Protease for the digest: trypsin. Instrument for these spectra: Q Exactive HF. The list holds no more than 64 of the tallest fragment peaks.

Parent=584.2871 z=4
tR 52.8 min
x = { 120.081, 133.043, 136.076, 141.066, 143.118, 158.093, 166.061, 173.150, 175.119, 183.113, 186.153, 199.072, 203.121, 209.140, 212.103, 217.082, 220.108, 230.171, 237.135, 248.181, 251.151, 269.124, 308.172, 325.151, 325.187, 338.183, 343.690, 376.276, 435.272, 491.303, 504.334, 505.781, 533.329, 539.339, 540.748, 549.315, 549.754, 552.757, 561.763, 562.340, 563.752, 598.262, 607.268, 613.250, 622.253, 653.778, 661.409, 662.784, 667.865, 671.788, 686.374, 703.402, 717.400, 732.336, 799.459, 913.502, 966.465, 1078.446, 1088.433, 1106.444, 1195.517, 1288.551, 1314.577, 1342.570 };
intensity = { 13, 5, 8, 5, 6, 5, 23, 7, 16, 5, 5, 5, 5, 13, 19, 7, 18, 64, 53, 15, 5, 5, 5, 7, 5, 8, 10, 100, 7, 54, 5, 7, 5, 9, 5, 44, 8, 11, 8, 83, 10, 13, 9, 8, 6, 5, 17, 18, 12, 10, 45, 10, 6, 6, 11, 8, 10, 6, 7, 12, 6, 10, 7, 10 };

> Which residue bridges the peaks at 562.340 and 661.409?
The difference is 99.069, which corresponds to valine (V), residue mass 99.068.

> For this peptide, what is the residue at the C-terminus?
Lysine (K)

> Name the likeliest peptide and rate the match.
* VHTVRDEEC(cam)SELSMVADK(tmt) | 99%

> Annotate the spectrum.
133.04: C(cam) immonium
199.07: internal SE-H2O
209.14: a2
217.08: internal SE
230.17: tag ion
237.14: b2
338.18: b3
376.28: y1
491.30: y2
562.34: y3
563.75: b9++
598.26: b10-H2O++
607.27: b10++
661.41: y4
662.78: b11-H2O++
671.79: b11++
966.47: b8
1195.52: b10-H2O
1314.58: a11
1342.57: b11

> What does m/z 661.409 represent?
m/z 661.409 represents y4, namely the last 4 residues (VADK), charge 1+.

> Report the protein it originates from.
Major urinary protein 17 (Mup17, B5X0G2), residues 74 to 91; it is shared, with other genes numbering 4.